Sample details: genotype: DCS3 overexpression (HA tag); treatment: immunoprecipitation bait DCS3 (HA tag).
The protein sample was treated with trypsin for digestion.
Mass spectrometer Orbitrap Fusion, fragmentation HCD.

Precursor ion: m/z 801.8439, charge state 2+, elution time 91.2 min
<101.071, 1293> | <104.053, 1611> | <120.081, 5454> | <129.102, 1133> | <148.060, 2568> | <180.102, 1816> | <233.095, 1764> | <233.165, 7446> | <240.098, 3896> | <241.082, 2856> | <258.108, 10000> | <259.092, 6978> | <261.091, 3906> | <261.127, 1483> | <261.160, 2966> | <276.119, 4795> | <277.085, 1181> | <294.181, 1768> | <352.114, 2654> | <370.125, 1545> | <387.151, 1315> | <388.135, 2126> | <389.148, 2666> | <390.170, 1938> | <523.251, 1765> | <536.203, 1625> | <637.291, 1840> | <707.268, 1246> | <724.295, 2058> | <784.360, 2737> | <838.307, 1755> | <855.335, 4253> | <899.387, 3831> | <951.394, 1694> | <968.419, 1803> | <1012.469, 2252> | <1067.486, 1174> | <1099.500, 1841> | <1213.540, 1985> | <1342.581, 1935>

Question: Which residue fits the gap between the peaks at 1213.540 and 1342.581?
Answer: Delta = 129.041; match: glutamate (E) (residue mass 129.043).

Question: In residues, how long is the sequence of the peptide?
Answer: Residue count: 13.

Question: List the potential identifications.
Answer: LM(+15.99)EYGNMLVMEQE (99%)

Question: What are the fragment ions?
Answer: 148.060 -> y1; 276.119 -> y2; 536.203 -> y4; 1213.540 -> y10; 1342.581 -> y11; 261.127 -> b2; 390.170 -> b3; 724.295 -> b6; 855.335 -> b7; 968.419 -> b8; 1067.486 -> b9; 258.108 -> y2-18; 259.092 -> y2-17; 387.151 -> y3-18; 388.135 -> y3-17; 707.268 -> b6-17; 838.307 -> b7-17; 951.394 -> b8-17; 233.095 -> ME-28 internal; 261.091 -> ME internal; 277.085 -> M(+15.99)E internal; 389.148 -> MEQ internal; 101.071 -> immonium Q; 104.053 -> immonium M

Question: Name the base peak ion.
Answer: Identity of m/z 258.108: y2-18 - the last 2 residues (QE), charge 1+ after loss of water.